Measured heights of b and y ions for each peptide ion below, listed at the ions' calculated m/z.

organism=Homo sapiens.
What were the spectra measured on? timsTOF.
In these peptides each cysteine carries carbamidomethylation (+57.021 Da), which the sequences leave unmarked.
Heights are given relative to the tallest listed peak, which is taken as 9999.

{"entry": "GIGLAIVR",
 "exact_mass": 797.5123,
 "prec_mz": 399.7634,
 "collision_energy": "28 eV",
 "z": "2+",
 "mz": [228.134, 274.187, 341.218, 387.271, 458.309, 571.393, 628.414, 741.498],
 "relInt": [1144, 2353, 882, 572, 2254, 2221, 9999, 1634],
 "assignment": ["b3", "y2", "b4", "y3", "y4", "y5", "y6", "y7"]}

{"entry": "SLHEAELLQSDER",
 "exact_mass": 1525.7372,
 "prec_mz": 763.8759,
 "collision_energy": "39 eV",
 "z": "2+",
 "mz": [338.182, 467.225, 506.221, 634.279, 667.305, 747.363, 780.389, 860.447, 893.473, 989.490, 1060.527, 1189.570, 1223.590],
 "relInt": [3484, 4394, 6894, 3864, 9999, 4924, 3105, 3940, 3029, 8940, 985, 5683, 1970],
 "assignment": ["b3", "b4", "y4", "y5", "b6", "y6", "b7", "y7", "b8", "y8", "y9", "y10", "b11"]}

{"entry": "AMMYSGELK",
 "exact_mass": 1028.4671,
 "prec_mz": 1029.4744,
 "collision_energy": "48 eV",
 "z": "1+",
 "mz": [389.239, 446.261, 497.189, 584.221, 696.356, 770.285, 827.397, 883.369, 958.437],
 "relInt": [1250, 6772, 9272, 5312, 2291, 6352, 4480, 9999, 2707],
 "assignment": ["y3", "y4", "b4", "b5", "y6", "b7", "y7", "b8", "y8"]}

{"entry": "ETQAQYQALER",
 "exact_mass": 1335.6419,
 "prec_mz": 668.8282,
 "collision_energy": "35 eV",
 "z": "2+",
 "mz": [304.162, 359.156, 417.246, 430.193, 488.283, 616.341, 779.405, 849.374, 907.463, 978.500, 1106.559],
 "relInt": [8173, 7402, 9999, 9711, 6347, 8363, 3845, 4807, 5673, 8075, 9423],
 "assignment": ["y2", "b3", "y3", "b4", "y4", "y5", "y6", "b7", "y7", "y8", "y9"]}

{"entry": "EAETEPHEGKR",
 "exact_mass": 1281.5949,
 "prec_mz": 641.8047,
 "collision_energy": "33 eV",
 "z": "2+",
 "mz": [360.235, 431.177, 489.278, 560.220, 626.337, 723.390, 852.432, 923.374, 953.480, 1153.560],
 "relInt": [7026, 7026, 5043, 6308, 6035, 9999, 6035, 3513, 5405, 3874],
 "assignment": ["y3", "b4", "y4", "b5", "y5", "y6", "y7", "b8", "y8", "y10"]}

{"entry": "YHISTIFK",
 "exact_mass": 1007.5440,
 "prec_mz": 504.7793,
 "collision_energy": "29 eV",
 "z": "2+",
 "mz": [294.181, 301.130, 407.265, 414.214, 501.246, 508.313, 595.345, 602.293, 708.429, 715.377, 845.488, 862.446],
 "relInt": [3401, 3132, 3132, 9066, 8334, 3266, 6264, 2600, 9999, 4399, 5068, 4133],
 "assignment": ["y2", "b2", "y3", "b3", "b4", "y4", "y5", "b5", "y6", "b6", "y7", "b7"]}

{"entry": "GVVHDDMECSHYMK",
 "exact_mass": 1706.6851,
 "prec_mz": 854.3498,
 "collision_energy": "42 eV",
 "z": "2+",
 "mz": [278.153, 393.224, 441.217, 508.251, 578.276, 623.278, 665.308, 754.319, 825.338, 1315.475],
 "relInt": [4414, 7655, 5585, 4775, 7836, 9999, 5224, 3064, 5405, 5854],
 "assignment": ["y2", "b4", "y3", "b5", "y4", "b6", "y5", "b7", "y6", "y10"]}

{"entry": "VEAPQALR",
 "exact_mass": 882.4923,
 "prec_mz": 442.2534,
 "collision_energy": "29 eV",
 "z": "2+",
 "mz": [229.118, 288.203, 359.240, 487.299, 584.352, 655.389, 784.431],
 "relInt": [1196, 1871, 3313, 3344, 7240, 9999, 2639],
 "assignment": ["b2", "y2", "y3", "y4", "y5", "y6", "y7"]}